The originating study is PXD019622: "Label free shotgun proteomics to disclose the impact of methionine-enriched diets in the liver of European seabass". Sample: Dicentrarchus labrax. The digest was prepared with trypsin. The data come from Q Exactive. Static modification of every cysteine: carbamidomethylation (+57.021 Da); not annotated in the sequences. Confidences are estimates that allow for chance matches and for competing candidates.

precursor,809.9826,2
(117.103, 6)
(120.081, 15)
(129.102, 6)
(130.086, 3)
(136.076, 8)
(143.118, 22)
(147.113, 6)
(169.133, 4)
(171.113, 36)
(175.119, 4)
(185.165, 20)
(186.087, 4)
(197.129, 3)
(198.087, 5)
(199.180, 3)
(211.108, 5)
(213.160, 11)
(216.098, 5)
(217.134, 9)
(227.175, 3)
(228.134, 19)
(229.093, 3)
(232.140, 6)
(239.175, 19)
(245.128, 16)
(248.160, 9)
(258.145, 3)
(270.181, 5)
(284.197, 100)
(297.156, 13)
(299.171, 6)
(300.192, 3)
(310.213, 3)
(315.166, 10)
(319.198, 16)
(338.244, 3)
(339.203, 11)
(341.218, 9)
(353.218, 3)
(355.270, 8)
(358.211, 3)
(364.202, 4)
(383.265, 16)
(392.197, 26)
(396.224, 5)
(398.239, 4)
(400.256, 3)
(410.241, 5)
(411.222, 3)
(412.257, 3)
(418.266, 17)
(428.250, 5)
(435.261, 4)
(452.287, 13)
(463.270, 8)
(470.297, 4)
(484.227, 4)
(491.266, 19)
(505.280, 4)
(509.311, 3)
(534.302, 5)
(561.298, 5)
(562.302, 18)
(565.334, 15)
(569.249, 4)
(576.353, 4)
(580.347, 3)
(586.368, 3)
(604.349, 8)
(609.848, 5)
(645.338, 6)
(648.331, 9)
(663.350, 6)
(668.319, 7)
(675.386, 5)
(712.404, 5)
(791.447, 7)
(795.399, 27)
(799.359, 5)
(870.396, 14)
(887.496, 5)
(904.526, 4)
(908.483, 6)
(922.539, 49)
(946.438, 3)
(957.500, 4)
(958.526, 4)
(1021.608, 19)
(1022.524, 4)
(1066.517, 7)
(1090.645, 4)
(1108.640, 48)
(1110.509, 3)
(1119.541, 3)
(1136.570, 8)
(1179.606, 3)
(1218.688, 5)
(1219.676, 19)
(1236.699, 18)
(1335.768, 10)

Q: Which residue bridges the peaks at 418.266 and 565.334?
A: A difference of 147.068 is observed; it matches phenylalanine (F), residue mass 147.068.

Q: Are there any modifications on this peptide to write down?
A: No.

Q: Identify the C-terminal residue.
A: It is lysine (K).

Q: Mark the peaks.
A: Imm-F = 120.081, y1-H2O = 129.102, y1-NH3 = 130.086, a2 = 143.118, y1 = 147.113, b2 = 171.113, internal IV-CO = 185.165, internal QS-H2O = 198.087, internal II-CO = 199.180, internal IV = 213.160, internal QS = 216.098, internal PF-CO = 217.134, internal II = 227.175, internal VQ = 228.134, internal PF = 245.128, y2 = 248.160, b3 = 284.197, internal VQS-H2O = 297.156, internal SVL = 300.192, internal VLP = 310.213, internal VQS = 315.166, y3 = 319.198, internal IVQ = 341.218, a4 = 355.270, internal LPF = 358.211, b4 = 383.265, internal PFF = 392.197, y7-H2O 2+ = 396.224, y4-H2O = 400.256, y4 = 418.266, internal IVQS = 428.250, internal PFFV = 491.266, internal LPFF = 505.280, internal PFFVA = 562.302, y5 = 565.334, b6-H2O = 580.347, y11-H2O 2+ = 609.848, internal PFFVAT = 663.350, y6 = 712.404, y7-H2O = 791.447, y8-H2O = 904.526, y8 = 922.539, y9 = 1021.608, y10 = 1108.640, y11-H2O = 1218.688, y11-NH3 = 1219.676, y11 = 1236.699, y12 = 1335.768

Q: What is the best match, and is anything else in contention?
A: GIIVQSVLPFFVATK
Chance of being right: 99%

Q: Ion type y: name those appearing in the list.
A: y1, y2, y3, y4, y5, y6, y8, y9, y10, y11 and y12.

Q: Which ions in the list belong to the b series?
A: b2, b3 and b4.

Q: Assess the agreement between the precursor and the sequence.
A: The deviation from the calculated m/z of 809.9820 is +0.8 ppm.

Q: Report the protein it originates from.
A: Hydroxysteroid (17-beta) dehydrogenase 12b (hsd17b12b, A0A8C4IB38), residues 230 to 244.